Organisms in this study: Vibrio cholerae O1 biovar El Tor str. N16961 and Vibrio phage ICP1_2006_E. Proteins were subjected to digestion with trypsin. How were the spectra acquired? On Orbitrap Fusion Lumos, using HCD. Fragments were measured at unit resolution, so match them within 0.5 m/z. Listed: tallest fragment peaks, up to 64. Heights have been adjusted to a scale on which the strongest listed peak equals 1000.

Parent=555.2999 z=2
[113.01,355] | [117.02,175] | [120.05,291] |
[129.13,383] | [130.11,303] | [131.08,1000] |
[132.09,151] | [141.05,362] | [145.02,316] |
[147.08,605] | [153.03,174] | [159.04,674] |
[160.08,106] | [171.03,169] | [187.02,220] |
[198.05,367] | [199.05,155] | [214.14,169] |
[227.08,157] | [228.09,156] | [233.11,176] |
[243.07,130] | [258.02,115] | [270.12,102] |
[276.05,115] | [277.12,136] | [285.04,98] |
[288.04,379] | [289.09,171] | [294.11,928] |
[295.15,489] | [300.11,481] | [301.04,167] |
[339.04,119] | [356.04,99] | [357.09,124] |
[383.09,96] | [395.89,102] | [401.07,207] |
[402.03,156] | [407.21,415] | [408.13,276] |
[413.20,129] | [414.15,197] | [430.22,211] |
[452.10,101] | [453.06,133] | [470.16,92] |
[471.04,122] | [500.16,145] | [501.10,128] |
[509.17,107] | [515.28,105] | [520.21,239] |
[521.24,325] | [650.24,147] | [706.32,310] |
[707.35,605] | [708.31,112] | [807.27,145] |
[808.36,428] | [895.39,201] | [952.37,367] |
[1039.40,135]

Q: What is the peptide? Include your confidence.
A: ASGSTGELLFK 0.99

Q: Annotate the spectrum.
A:
ion	m/z
imm. F	120.05
y(1)-H2O	129.13
a(2)	131.08
b(2)-H2O	141.05
y(1)	147.08
b(2)	159.04
b(3)-H2O	198.05
y(2)-H2O	276.05
y(2)-NH3	277.12
b(4)-H2O	285.04
y(2)	294.11
y(3)	407.21
y(4)	520.21
y(6)	706.32
y(7)	807.27

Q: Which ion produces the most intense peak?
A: The annotation at m/z 131.08 is a(2), which stands for the first 2 residues (AS), charge 1+, minus CO.

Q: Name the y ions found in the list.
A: y1, y2, y3, y4, y6 and y7.

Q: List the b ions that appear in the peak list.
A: b2.